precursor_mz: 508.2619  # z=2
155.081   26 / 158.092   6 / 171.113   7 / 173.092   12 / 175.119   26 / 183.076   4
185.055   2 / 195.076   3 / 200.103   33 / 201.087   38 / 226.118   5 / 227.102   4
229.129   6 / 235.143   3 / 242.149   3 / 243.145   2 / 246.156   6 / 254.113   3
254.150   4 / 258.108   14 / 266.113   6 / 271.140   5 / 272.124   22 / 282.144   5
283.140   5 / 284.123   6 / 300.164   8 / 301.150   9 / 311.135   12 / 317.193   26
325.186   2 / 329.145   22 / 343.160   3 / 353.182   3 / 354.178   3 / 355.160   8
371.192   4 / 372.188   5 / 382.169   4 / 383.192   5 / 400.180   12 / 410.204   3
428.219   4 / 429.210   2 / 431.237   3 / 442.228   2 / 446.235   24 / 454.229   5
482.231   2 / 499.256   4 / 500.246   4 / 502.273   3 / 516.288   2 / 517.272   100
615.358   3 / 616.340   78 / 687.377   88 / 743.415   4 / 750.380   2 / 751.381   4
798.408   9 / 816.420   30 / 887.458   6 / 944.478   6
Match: AGAEAVAEAAR [confident]
Chemical formula: C41H70N14O16; Calculated monoisotopic mass: 1014.5094 Da; Precursor mass error: -0.2 ppm; Matched intensity: 83%; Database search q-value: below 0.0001; Organism: Ruegeria pomeroyi; Neutral mass: 1014.509 Da; Residues whose order the peaks leave open: none
Assignments:
155.081   26 (unknown) / 158.092   6 (y1-17) / 171.113   7 (int AV) / 173.092   12 (int AE-28) / 175.119   26 (y1) / 183.076   4 (int AE-18)
185.055   2 (unknown) / 195.076   3 (unknown) / 200.103   33 (b3) / 201.087   38 (int AE) / 226.118   5 (unknown) / 227.102   4 (unknown)
229.129   6 (y2-17) / 235.143   3 (unknown) / 242.149   3 (int AVA) / 243.145   2 (unknown) / 246.156   6 (y2) / 254.113   3 (int AEA-18)
254.150   4 (unknown) / 258.108   14 (int GAE) / 266.113   6 (unknown) / 271.140   5 (unknown) / 272.124   22 (int AEA) / 282.144   5 (unknown)
283.140   5 (unknown) / 284.123   6 (unknown) / 300.164   8 (y3-17) / 301.150   9 (a4) / 311.135   12 (b4-18) / 317.193   26 (y3)
325.186   2 (unknown) / 329.145   22 (b4) / 343.160   3 (int AEAA) / 353.182   3 (unknown) / 354.178   3 (unknown) / 355.160   8 (unknown)
371.192   4 (int AEAV) / 372.188   5 (a5) / 382.169   4 (b5-18) / 383.192   5 (unknown) / 400.180   12 (b5) / 410.204   3 (unknown)
428.219   4 (unknown) / 429.210   2 (y4-17) / 431.237   3 (unknown) / 442.228   2 (unknown) / 446.235   24 (y4) / 454.229   5 (unknown)
482.231   2 (unknown) / 499.256   4 (b6) / 500.246   4 (y5-17) / 502.273   3 (unknown) / 516.288   2 (unknown) / 517.272   100 (y5)
615.358   3 (unknown) / 616.340   78 (y6) / 687.377   88 (y7) / 743.415   4 (unknown) / 750.380   2 (unknown) / 751.381   4 (unknown)
798.408   9 (y8-18) / 816.420   30 (y8) / 887.458   6 (y9) / 944.478   6 (y10)

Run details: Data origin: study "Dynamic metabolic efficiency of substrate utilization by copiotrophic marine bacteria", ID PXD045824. The study's record names Alteromonas macleodii and Ruegeria pomeroyi DSS-3. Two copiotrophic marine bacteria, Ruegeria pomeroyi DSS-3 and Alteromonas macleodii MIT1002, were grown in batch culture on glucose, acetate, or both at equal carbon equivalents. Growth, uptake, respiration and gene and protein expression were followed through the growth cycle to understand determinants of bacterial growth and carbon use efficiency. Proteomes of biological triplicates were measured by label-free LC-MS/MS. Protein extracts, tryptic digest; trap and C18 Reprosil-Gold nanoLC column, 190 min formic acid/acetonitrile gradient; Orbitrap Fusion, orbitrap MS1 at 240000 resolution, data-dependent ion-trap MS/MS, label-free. Recorded for this sample: strain: DSS-3; material: cells; medium: acetate. Protease: trypsin. Mass spectrometer used: Orbitrap Fusion.